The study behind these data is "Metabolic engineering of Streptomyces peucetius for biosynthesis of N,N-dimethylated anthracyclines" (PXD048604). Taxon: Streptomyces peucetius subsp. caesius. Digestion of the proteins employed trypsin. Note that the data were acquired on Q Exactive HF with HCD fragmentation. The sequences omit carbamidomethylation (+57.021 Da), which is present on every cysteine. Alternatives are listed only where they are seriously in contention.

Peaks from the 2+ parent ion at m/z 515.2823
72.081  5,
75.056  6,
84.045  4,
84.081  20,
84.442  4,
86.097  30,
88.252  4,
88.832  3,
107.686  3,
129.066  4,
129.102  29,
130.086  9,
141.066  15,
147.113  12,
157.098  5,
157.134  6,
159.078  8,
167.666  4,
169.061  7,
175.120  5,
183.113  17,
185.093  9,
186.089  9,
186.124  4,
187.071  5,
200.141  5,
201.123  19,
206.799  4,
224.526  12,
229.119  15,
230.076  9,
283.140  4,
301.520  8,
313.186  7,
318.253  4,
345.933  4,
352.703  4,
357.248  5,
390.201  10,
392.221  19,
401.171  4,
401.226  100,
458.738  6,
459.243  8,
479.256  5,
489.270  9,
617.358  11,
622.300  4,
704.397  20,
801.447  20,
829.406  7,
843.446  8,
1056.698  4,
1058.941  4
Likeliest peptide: LDPSKVNEK (almost certain)
Mods: none | Monoisotopic mass: 1028.5502 Da | Explained intensity: 64% | Backbone bonds with an ion: 7 of 8 | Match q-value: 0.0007 | Source protein: Isoprenyl transferase (OGH68_11390, A0ABY6I7S5) | Protein positions: 184-192 | Residues whose order the peaks leave open: N7-E8
Labelled peaks: {"401.226": "y7 2+", "86.097": "imm(L/I)", "129.102": "y1-H2O", "801.447": "y7", "84.081": "imm(K-NH3)", "704.397": "y6", "392.221": "y7-H2O 2+", "201.123": "a2", "229.119": "b2", "147.113": "y1", "617.358": "y5", "390.201": "y3", "185.093": "PS internal", "489.270": "y4", "130.086": "y1-NH3", "313.186": "PSK internal", "458.738": "y8 2+", "72.081": "imm(V)", "157.098": "PS-CO internal", "84.045": "imm(E-H2O)", "352.703": "y6 2+"}